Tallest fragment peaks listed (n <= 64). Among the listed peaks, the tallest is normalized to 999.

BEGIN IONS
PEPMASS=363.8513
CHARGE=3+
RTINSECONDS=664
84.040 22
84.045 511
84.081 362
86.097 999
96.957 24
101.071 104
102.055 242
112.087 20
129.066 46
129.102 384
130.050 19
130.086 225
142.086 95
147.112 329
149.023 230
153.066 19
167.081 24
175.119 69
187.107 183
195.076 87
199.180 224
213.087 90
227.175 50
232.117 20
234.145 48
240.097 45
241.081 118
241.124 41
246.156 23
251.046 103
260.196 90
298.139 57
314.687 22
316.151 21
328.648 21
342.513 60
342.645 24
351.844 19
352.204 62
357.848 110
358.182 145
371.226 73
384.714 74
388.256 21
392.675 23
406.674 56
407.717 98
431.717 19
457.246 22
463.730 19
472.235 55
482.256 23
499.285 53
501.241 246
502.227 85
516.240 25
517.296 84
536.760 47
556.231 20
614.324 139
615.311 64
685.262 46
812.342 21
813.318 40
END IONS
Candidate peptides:
1. QEEK[Carboxymethyl]EQIK | 75%
Ions assigned:
84.045 → E-H2O immonium
84.081 → K-NH3 immonium
86.097 → L/I immonium
101.071 → a1
102.055 → E immonium
129.102 → y1-H2O
130.086 → y1-NH3
147.112 → y1
240.097 → b2-H2O
241.081 → b2-NH3
260.196 → y2
298.139 → int. EK[Carboxymethyl]-H2O
316.151 → int. EK[Carboxymethyl]
342.645 → b5-H2O++
352.204 → y5++
357.848 → p-H2O+++
358.182 → p-H2O+++ iso1
371.226 → y3-NH3
388.256 → y3
406.674 → b6-H2O++
407.717 → y6-H2O++
472.235 → y7-H2O++
499.285 → y4-H2O
517.296 → y4
685.262 → b5-NH3
812.342 → b6-H2O
813.318 → b6-NH3

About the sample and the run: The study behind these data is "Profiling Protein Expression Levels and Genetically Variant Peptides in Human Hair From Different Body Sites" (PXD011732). Taxonomy: Homo sapiens. Protein digestion was performed with trypsin. Instrument: Q Exactive, HCD.